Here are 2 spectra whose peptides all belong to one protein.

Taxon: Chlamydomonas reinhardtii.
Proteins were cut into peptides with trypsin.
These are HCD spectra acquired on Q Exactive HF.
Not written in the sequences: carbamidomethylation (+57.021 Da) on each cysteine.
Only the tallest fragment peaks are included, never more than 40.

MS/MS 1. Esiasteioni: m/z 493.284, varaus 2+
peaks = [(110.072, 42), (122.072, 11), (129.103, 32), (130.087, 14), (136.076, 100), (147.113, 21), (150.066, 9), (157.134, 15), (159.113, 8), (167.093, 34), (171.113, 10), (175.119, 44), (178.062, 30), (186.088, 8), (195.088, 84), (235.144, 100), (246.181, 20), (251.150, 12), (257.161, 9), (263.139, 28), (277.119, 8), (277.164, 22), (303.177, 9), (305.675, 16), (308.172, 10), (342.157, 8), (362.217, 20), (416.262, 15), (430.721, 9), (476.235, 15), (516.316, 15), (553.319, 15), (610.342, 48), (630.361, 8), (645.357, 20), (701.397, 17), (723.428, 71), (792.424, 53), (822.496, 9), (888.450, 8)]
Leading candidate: YVLGHLQR
Probability correct: 0.99
Other candidates: none found
Identified fragments: H immonium 110.072 | Y immonium 136.076 | LG internal 171.113 | y1+ 175.119 | a2+ 235.144 | HL internal 251.150 | b2+ 263.139 | y4++ 277.164 | y2+ 303.177 | y5++ 305.675 | LGH internal 308.172 | y6++ 362.217 | y3+ 416.262 | y4+ 553.319 | y5+ 610.342 | y6+ 723.428 | y7+ 822.496
Probably co-isolated: GHFEVLER/2 at m/z 493.76, with b2+ 195.088 | b3+ 342.157 | y4+ 516.316 | y5+ 645.357 | y6+ 792.424

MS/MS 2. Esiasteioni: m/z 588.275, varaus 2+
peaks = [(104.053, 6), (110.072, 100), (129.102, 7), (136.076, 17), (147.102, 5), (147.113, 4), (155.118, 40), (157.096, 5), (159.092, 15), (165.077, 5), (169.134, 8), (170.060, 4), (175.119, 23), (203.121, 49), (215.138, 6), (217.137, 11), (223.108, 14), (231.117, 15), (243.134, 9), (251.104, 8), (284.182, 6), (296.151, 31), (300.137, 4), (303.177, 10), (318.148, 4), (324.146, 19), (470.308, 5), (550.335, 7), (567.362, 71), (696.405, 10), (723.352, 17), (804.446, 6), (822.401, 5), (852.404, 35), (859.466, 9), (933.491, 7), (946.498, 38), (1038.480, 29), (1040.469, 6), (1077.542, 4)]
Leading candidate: HWECLFGAR
Probability correct: 0.99
Other candidates: none found
Identified fragments: H immonium 110.072 | W immonium 159.092 | y1+ 175.119 | a2+ 296.151 | y3+ 303.177 | b2+ 324.146 | y7+ 852.404 | y8+ 1038.480
Probably co-isolated: VMSYEPPVVR/2 at m/z 588.81, with b2+ 231.117 | b3+ 318.148 | y4+ 470.308 | y5+ 567.362 | y6+ 696.405 | y7+ 859.466 | y8+ 946.498 | y9+ 1077.542

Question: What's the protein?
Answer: EF-hand domain-containing protein (CHLRE_05g242200v5, A0A2K3DSF6).

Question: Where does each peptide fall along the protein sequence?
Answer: YVLGHLQR (109-116), HWECLFGAR (1023-1031).

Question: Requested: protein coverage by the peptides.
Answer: Out of 1217 residues, 17; that is 1%.